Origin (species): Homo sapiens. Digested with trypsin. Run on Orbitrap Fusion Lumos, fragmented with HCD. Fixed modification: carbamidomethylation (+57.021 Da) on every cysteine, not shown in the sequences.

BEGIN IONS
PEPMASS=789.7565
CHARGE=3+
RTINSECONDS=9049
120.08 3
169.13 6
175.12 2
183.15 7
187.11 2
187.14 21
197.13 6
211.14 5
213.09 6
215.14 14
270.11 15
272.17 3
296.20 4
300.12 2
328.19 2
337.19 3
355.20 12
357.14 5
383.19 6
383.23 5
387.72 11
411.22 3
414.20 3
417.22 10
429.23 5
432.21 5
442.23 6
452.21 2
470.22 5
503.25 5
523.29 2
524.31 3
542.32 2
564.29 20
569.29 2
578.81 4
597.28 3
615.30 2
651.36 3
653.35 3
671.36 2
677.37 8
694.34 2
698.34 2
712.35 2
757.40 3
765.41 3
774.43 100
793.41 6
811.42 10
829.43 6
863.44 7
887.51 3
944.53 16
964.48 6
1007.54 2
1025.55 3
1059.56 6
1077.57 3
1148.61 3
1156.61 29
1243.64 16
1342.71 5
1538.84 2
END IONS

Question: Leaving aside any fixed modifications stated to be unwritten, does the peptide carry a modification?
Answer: No, nothing to report.

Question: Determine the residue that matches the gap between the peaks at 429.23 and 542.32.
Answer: The difference is 113.09, which corresponds to leucine or isoleucine (L/I), residue mass 113.08.

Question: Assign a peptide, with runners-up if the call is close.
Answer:
#1 TIVDLEGTPVVSPDGLPLFGQGR	0.99

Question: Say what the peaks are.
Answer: y_7 (774.43), y_11 (1156.61), a_2 (187.14), y_5 (564.29), y_9 (944.53), y_12 (1243.64), PDG internal (270.11), b_2 (215.14), GTPV internal (355.20), y_7++ (387.72), y_4 (417.22), b_8-H2O (811.42), y_6 (677.37), LP-CO internal (183.15), b_8 (829.43), b_2-H2O (197.13), PD internal (213.09), y_10 (1059.56), PDGL internal (383.19), SPDG internal (357.14), LP internal (211.14), b_4 (429.23), y_13 (1342.71), PVVS internal (383.23), y_11++ (578.81), b_3-H2O (296.20), y_7-NH3 (757.40), b_10 (1025.55), b_6-H2O (653.35), b_5-H2O (524.31), b_4-H2O (411.22), Imm-F (120.08), y_8 (887.51), b_5 (542.32), b_10-H2O (1007.54), b_6 (671.36), SPD internal (300.12), y_1 (175.12), y_15 (1538.84), VS internal (187.11), IVD internal (328.19)

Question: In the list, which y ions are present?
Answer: y1, y4, y5, y6, y7, y8, y9, y10, y11, y12, y13 and y15.

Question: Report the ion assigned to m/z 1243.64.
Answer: The peak at m/z 1243.64 belongs to y_12, i.e. the last 12 residues (SPDGLPLFGQGR), charge 1+.

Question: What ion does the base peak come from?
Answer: The annotation at m/z 774.43 is y_7, which stands for the last 7 residues (PLFGQGR), charge 1+.

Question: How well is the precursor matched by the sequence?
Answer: Theoretical m/z = 789.7567, thus error = -0.2 ppm.